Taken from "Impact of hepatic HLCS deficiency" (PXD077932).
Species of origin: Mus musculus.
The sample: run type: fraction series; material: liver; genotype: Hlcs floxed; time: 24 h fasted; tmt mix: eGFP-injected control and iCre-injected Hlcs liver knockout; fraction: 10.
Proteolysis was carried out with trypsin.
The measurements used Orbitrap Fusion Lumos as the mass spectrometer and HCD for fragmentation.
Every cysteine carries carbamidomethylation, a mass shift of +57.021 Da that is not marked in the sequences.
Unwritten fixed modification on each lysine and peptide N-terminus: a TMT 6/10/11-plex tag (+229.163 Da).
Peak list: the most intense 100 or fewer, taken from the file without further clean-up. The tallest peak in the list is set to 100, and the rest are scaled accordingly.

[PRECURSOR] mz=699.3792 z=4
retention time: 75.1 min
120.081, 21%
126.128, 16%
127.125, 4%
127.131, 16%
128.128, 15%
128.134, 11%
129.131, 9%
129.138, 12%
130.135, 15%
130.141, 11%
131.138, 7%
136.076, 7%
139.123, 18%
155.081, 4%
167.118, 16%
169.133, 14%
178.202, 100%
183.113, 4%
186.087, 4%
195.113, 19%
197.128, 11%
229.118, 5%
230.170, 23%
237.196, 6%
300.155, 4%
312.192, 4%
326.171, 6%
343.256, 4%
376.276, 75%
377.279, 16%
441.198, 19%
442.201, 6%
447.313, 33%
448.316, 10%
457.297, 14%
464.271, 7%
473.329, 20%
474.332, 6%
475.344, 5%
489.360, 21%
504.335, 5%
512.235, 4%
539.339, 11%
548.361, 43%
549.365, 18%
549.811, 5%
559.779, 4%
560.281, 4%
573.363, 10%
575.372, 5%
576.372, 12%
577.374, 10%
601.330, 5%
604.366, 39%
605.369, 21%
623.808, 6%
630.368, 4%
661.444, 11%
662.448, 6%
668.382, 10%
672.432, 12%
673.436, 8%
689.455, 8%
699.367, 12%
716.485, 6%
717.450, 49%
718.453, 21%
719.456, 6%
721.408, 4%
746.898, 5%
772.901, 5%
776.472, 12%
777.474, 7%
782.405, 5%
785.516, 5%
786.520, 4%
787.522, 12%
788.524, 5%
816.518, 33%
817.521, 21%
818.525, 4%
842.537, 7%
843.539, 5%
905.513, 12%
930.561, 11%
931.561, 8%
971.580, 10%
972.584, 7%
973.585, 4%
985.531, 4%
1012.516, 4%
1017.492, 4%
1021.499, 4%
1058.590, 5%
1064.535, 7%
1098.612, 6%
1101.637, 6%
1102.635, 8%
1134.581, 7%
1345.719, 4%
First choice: INFLVNN(deam)GGGQFMAPVEDITAK
How sure: 0.80
Alternatives: INFLVNNGGGQFMAPVEDITAK isolated at M+1 (0.05); something else (0.15)
The 1 Da shift has two readings: isotope or deamidation.
From protein: Peroxisomal trans-2-enoyl-CoA reductase (Pecr, Q99MZ7)
Protein positions: 101-122
Species: Mus musculus
Peak labels under the best match:
y(1)	376.276
y(2)	447.313
y(3)	548.361
y(4)	661.444
y(5)	776.472
y(6)	905.513
y(8)	1101.637
b(1)	343.256
b(2)	457.297
b(3)	604.366
b(4)	717.450
b(5)	816.518
b(6)	930.561
a(3)	576.372
a(4)	689.455
a(5)	788.524
internal-PVE	326.171
internal-PVED	441.198
imm F	120.081
intact tag	230.170
reporter ion	126.128
reporter ion	127.125
reporter ion	127.131
reporter ion	128.128
reporter ion	128.134
reporter ion	129.131
reporter ion	129.138
reporter ion	130.135
reporter ion	130.141
reporter ion	131.138
y(1) isotope	377.279
internal-PVED isotope	442.201
y(2) isotope	448.316
y(3) isotope	549.365
b(3) isotope	605.369
y(4) isotope	662.448
b(4) isotope	718.453
b(4) 2nd isotope	719.456
y(5) isotope	777.474
b(5) isotope	817.521
b(5) 2nd isotope	818.525
b(6) isotope	931.561
y(8) isotope	1102.635